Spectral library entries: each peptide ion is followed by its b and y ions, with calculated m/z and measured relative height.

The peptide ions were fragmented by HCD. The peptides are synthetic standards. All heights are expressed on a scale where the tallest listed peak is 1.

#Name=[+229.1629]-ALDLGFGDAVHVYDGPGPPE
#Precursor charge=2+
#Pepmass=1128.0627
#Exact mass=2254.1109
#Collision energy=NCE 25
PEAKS
add_peak(245.113, 0.05) <y(2)>
add_peak(301.207, 0.05) <b(1)>
add_peak(342.166, 0.62) <y(3)>
add_peak(399.187, 0.06) <y(4)>
add_peak(414.291, 0.07) <b(2)>
add_peak(496.240, 0.53) <y(5)>
add_peak(529.318, 0.45) <b(3)>
add_peak(553.262, 1.00) <y(6)>
add_peak(642.402, 0.13) <b(4)>
add_peak(663.356, 0.15) <b(11)++>
add_peak(668.289, 0.16) <y(7)>
add_peak(699.424, 0.06) <b(5)>
add_peak(712.890, 0.17) <b(12)++>
add_peak(794.422, 0.11) <b(13)++>
add_peak(831.352, 0.33) <y(8)>
add_peak(846.492, 0.07) <b(6)>
add_peak(851.936, 0.24) <b(14)++>
add_peak(880.446, 0.18) <b(15)++>
add_peak(903.514, 0.02) <b(7)>
add_peak(928.973, 0.09) <b(16)++>
add_peak(930.420, 0.10) <y(9)>
add_peak(957.483, 0.50) <b(17)++>
add_peak(1006.010, 0.24) <b(18)++>
add_peak(1018.541, 0.22) <b(8)>
add_peak(1054.536, 0.05) <b(19)++>
add_peak(1067.479, 0.21) <y(10)>
add_peak(1089.578, 0.07) <b(9)>
add_peak(1166.548, 0.03) <y(11)>
add_peak(1188.646, 0.24) <b(10)>
add_peak(1237.585, 0.08) <y(12)>
add_peak(1325.705, 0.14) <b(11)>
add_peak(1409.633, 0.01) <y(14)>
add_peak(1424.774, 0.16) <b(12)>
add_peak(1587.837, 0.04) <b(13)>
add_peak(1702.864, 0.10) <b(14)>
add_peak(1726.807, 0.03) <y(17)>
add_peak(1759.885, 0.03) <b(15)>
add_peak(1913.959, 0.02) <b(17)>
$$$$

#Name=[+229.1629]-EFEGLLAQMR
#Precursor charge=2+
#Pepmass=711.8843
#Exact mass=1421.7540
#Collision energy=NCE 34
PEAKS
add_peak(175.119, 0.75) <y(1)>
add_peak(359.213, 1.00) <b(1)>
add_peak(635.324, 0.75) <b(3)>
add_peak(692.345, 0.50) <b(4)>
add_peak(731.423, 0.50) <y(6)>
add_peak(788.445, 0.75) <y(7)>
add_peak(805.429, 1.00) <b(5)>
add_peak(917.487, 0.50) <y(8)>
add_peak(918.513, 1.00) <b(6)>
add_peak(989.551, 0.75) <b(7)>
add_peak(1064.556, 1.00) <y(9)>
add_peak(1117.609, 0.25) <b(8)>
$$$$

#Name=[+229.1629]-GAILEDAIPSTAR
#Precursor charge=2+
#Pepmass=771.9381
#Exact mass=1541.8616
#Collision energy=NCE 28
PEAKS
add_peak(175.119, 0.25) <y(1)>
add_peak(246.156, 0.03) <y(2)>
add_peak(287.192, 0.11) <b(1)>
add_peak(358.229, 0.28) <b(2)>
add_peak(471.313, 0.33) <b(3)>
add_peak(531.289, 0.36) <y(5)>
add_peak(584.397, 0.21) <b(4)>
add_peak(644.373, 0.07) <y(6)>
add_peak(713.440, 0.19) <b(5)>
add_peak(715.410, 1.00) <y(7)>
add_peak(828.466, 0.82) <b(6)>
add_peak(830.437, 0.18) <y(8)>
add_peak(899.504, 0.28) <b(7)>
add_peak(959.479, 0.11) <y(9)>
add_peak(1012.588, 0.43) <b(8)>
add_peak(1072.563, 0.17) <y(10)>
add_peak(1185.647, 0.06) <y(11)>
add_peak(1256.684, 0.04) <y(12)>
add_peak(1368.757, 0.03) <b(12)>
$$$$

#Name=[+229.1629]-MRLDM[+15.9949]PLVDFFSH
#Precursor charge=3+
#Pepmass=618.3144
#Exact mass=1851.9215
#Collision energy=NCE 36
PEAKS
add_peak(156.077, 1.00) <y(1)>
add_peak(243.109, 0.42) <y(2)>
add_peak(259.160, 0.03) <b(2)++>
add_peak(373.215, 0.51) <b(4)++>
add_peak(390.177, 0.05) <y(3)>
add_peak(446.733, 0.06) <b(5)++>
add_peak(481.243, 0.01) <y(8)++>
add_peak(495.259, 0.02) <b(6)++>
add_peak(537.246, 0.05) <y(4)>
add_peak(551.801, 0.14) <b(7)++>
add_peak(601.335, 0.09) <b(8)++>
add_peak(652.273, 0.03) <y(5)>
add_peak(658.849, 0.63) <b(9)++>
add_peak(732.383, 0.17) <b(10)++>
add_peak(745.423, 0.07) <b(4)>
add_peak(751.341, 0.02) <y(6)>
add_peak(805.917, 0.05) <b(11)++>
add_peak(849.433, 0.02) <b(12)++>
add_peak(892.458, 0.01) <b(5)>
add_peak(961.478, 0.02) <y(8)>
add_peak(1316.690, 0.03) <b(9)>
add_peak(1463.759, 0.01) <b(10)>
$$$$

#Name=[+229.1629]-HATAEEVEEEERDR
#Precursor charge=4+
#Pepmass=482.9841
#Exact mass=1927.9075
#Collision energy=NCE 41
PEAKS
add_peak(175.119, 0.46) <y(1)>
add_peak(184.118, 0.27) <b(1)++>
add_peak(219.637, 0.11) <b(2)++>
add_peak(223.627, 0.08) <y(3)++>
add_peak(270.161, 0.23) <b(3)++>
add_peak(288.148, 0.17) <y(4)++>
add_peak(290.146, 0.09) <y(2)>
add_peak(305.679, 0.07) <b(4)++>
add_peak(352.670, 0.10) <y(5)++>
add_peak(367.229, 1.00) <b(1)>
add_peak(370.200, 0.03) <b(5)++>
add_peak(417.191, 0.16) <y(6)++>
add_peak(438.266, 0.36) <b(2)>
add_peak(446.247, 0.02) <y(3)>
add_peak(481.712, 0.20) <y(7)++>
add_peak(531.247, 0.26) <y(8)++>
add_peak(539.314, 0.17) <b(3)>
add_peak(575.290, 0.02) <y(4)>
add_peak(595.768, 0.19) <y(9)++>
add_peak(610.351, 0.09) <b(4)>
add_peak(660.289, 0.13) <y(10)++>
add_peak(695.808, 0.11) <y(11)++>
add_peak(704.332, 0.03) <y(5)>
add_peak(739.394, 0.07) <b(5)>
add_peak(746.332, 0.02) <y(12)++>
add_peak(833.375, 0.01) <y(6)>
add_peak(868.436, 0.04) <b(6)>
add_peak(962.417, 0.02) <y(7)>
$$$$

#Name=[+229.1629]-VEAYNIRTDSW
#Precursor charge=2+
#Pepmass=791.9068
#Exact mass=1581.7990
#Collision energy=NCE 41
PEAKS
add_peak(205.097, 0.18) <y(1)>
add_peak(292.129, 0.17) <y(2)>
add_peak(329.239, 0.48) <b(1)>
add_peak(458.281, 0.82) <b(2)>
add_peak(529.318, 0.96) <b(3)>
add_peak(538.309, 0.14) <b(7)++>
add_peak(588.832, 0.02) <b(8)++>
add_peak(646.346, 0.34) <b(9)++>
add_peak(664.305, 0.04) <y(5)>
add_peak(689.862, 0.05) <b(10)++>
add_peak(692.382, 0.74) <b(4)>
add_peak(777.389, 0.09) <y(6)>
add_peak(806.425, 1.00) <b(5)>
add_peak(919.509, 0.19) <b(6)>
add_peak(1054.495, 0.06) <y(8)>
add_peak(1125.532, 0.21) <y(9)>
add_peak(1254.575, 0.16) <y(10)>
$$$$

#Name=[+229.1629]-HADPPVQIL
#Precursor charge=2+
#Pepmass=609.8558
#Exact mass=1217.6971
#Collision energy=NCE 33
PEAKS
add_peak(132.102, 0.05) <y(1)>
add_peak(245.186, 0.13) <y(2)>
add_peak(325.677, 0.40) <b(4)++>
add_peak(367.229, 0.05) <b(1)>
add_peak(373.245, 0.02) <y(3)>
add_peak(374.203, 0.17) <b(5)++>
add_peak(423.737, 0.24) <b(6)++>
add_peak(438.266, 0.07) <b(2)>
add_peak(487.766, 0.32) <b(7)++>
add_peak(544.309, 0.03) <b(8)++>
add_peak(553.293, 1.00) <b(3)>
add_peak(650.346, 0.20) <b(4)>
add_peak(666.419, 0.06) <y(6)>
add_peak(846.467, 0.24) <b(6)>
add_peak(974.526, 0.16) <b(7)>
$$$$

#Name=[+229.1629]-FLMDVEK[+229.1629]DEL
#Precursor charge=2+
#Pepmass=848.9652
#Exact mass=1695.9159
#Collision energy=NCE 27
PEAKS
add_peak(377.239, 0.25) <b(1)>
add_peak(490.323, 0.20) <b(2)>
add_peak(621.363, 0.15) <b(3)>
add_peak(661.383, 0.15) <b(7)++>
add_peak(718.897, 1.00) <b(8)++>
add_peak(733.429, 0.09) <y(4)>
add_peak(736.390, 0.42) <b(4)>
add_peak(783.418, 0.41) <b(9)++>
add_peak(835.459, 0.05) <b(5)>
add_peak(862.472, 0.08) <y(5)>
add_peak(961.540, 0.34) <y(6)>
add_peak(964.501, 0.09) <b(6)>
add_peak(1076.567, 0.12) <y(7)>
add_peak(1207.608, 0.09) <y(8)>
add_peak(1320.692, 0.09) <y(9)>
$$$$